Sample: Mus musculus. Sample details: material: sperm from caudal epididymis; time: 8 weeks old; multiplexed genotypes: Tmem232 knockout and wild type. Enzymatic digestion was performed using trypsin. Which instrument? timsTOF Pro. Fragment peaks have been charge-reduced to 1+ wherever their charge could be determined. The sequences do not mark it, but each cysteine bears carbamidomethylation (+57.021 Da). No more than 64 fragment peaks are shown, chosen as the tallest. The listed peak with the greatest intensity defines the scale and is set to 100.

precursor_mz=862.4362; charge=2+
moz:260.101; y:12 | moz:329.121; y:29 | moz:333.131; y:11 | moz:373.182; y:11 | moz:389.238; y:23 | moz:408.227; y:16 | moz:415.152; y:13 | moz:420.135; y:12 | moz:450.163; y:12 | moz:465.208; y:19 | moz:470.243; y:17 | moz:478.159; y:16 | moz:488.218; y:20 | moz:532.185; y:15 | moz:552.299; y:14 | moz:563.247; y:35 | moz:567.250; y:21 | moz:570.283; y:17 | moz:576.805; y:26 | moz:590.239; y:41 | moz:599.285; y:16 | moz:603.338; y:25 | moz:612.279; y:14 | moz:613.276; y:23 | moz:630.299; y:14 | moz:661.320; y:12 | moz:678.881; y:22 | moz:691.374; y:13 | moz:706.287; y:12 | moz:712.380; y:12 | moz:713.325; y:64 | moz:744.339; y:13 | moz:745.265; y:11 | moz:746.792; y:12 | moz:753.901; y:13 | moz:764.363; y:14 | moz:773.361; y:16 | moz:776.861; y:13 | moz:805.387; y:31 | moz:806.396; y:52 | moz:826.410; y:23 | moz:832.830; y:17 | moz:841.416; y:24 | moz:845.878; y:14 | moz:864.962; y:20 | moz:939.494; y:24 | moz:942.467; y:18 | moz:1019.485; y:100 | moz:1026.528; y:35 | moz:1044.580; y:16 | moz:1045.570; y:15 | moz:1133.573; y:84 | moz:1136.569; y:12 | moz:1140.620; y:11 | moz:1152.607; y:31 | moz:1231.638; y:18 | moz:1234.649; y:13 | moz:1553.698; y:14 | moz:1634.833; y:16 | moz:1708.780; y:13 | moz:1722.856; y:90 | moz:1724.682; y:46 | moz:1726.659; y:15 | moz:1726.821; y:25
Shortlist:
* AQQEQLSLITFTGCK, probability 90%
Chemical formula: C74H122N20O25S
Mass error: -1.9 ppm
Bond coverage: 6 of 14
Source protein: Actin-like 11 (Actl11, Q9D5V1)
Protein's organism: Mus musculus
Residues the ladder does not order: A1-L6, T12-K15
Matched peaks: y4 465.208, y8^2 470.243, b5-H2O 567.250, y5 612.279, y6 713.325, y7 826.410, y8 939.494, y9 1026.528, y14-H2O 1634.833